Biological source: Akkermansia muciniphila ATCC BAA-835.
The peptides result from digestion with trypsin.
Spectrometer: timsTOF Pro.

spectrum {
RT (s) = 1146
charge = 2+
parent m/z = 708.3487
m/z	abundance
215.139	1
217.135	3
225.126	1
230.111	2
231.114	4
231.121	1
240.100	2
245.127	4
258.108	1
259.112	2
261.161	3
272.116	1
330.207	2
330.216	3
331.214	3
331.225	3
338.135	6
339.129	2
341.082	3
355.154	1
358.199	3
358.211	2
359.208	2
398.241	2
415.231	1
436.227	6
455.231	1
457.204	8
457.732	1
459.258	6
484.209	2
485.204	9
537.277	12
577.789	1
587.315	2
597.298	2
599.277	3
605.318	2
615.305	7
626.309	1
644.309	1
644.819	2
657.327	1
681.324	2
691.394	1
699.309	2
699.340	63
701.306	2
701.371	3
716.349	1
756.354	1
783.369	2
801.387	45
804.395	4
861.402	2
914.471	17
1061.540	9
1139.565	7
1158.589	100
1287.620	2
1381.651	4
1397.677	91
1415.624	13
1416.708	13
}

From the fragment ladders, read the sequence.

The precursor appears at m/z 708.3487 with charge 2+; its neutral mass is 1414.683 Da.

Starting from water plus a proton (19.018), the y series reads from the C-terminus:
y(n) 436.227: +417.209 = a gap of unknown composition
y(n) 537.277: +101.050 = T
y(n) 801.387: +264.110 = a gap that could be T + Y
y(n) 914.471: +113.084 = L/I
y(n) 1061.540: +147.069 = F
y(n) 1158.589: +97.049 = P
y(n) 1287.620: +129.031 = E
Difference between MH+ and the last y ion: 128.07 = Q

b ladder (N-terminus first), start = proton (1.007):
b2 258.108: +257.101 = a gap that could be A + W, or C(+57.02) + P, or E + Q
b3 355.154: +97.046 = P
b5 615.305: +260.151 = a gap that could be F + L/I
b6 716.349: +101.044 = T

Joining the ladders at b 716.349 and y 537.277: 163.07 = Y

Sequence with mass gaps: QEPFLTYT[gap 417.209]. I and L are not distinguished.

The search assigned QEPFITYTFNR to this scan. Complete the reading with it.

- FNR: calculated 417.212, observed 417.209
Peptide mass: 1414.688 Da (calculated).

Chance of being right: 0.99
Peaks accounted for:
* 436.227 = y3
* 537.277 = y4
* 801.387 = y6
* 914.471 = y7
* 457.732 = y7++
* 1061.540 = y8
* 1158.589 = y9
* 1287.620 = y10
* 644.309 = y10++
* 258.108 = b2
* 355.154 = b3
* 615.305 = b5
* 716.349 = b6
* 783.369 = y6-H2O
* 240.100 = b2-H2O
* 338.135 = b3-NH3
* 484.209 = b4-H2O
* 485.204 = b4-NH3
* 597.298 = b5-H2O
* 861.402 = b7-H2O
* 230.111 = a2
* 587.315 = a5
* 699.340 = prec-H2O++
* 215.139 = internal-IT
* 245.127 = internal-PF
* 358.211 = internal-PFI
* 459.258 = internal-PFIT